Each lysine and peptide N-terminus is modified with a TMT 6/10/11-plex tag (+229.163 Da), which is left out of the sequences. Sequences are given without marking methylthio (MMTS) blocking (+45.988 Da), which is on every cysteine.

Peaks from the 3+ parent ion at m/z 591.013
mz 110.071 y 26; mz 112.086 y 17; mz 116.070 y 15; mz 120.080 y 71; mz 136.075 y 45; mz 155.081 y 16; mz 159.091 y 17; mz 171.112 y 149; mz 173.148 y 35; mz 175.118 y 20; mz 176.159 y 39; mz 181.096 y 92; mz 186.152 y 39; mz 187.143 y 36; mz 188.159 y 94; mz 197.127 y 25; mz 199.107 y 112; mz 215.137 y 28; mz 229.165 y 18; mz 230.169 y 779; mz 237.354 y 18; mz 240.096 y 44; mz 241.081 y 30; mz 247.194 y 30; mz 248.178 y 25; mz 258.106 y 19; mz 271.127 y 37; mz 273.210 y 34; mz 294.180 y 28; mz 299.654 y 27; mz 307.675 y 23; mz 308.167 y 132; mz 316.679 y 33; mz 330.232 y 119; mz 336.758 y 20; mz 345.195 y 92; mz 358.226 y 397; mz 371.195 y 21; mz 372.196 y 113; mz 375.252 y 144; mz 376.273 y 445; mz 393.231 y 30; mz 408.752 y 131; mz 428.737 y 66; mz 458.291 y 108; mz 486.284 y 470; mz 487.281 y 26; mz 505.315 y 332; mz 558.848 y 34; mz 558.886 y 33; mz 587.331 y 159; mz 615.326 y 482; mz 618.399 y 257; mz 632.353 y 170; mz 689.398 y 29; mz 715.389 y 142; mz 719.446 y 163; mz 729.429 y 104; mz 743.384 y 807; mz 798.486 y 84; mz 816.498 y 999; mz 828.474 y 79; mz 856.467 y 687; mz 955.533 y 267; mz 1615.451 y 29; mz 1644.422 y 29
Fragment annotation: y1+ +K 376.273, y2+ +E 505.315, y3+ +L 618.399, y4+ +T 719.446, y5+ +P 816.498, y5++ 408.752, y6++ +V 458.291, b1+ +Q 358.226, b2+ +Q 486.284, b3+ +E 615.326, b4+ +Q 743.384, b5+ +L 856.467, b6+ +V 955.533, y5-H2O+ 798.486, a1+ 330.232, a3+ 587.331, a4+ 715.389, a5+ 828.474, internal PT-CO 171.112, internal PT-H2O 181.096, internal TL-CO 187.143, internal VP 197.127, internal PT 199.107, internal TL 215.137, internal QE-H2O 240.096, internal QE 258.106, whole tag 230.169
Ranking:
* QQEQLVPTLEK: 0.99
Monoisotopic mass: 1770.0293 Da | Cleavages seen: 10 of 10 | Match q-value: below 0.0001 | Observed mass: 1770.017 Da | Residues whose order the peaks leave open: none

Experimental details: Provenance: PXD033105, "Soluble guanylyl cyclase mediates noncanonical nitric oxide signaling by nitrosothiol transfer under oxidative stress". Organisms in this study: Mus musculus and Rattus norvegicus. enzyme=trypsin. Spectra were acquired on Q Exactive HF.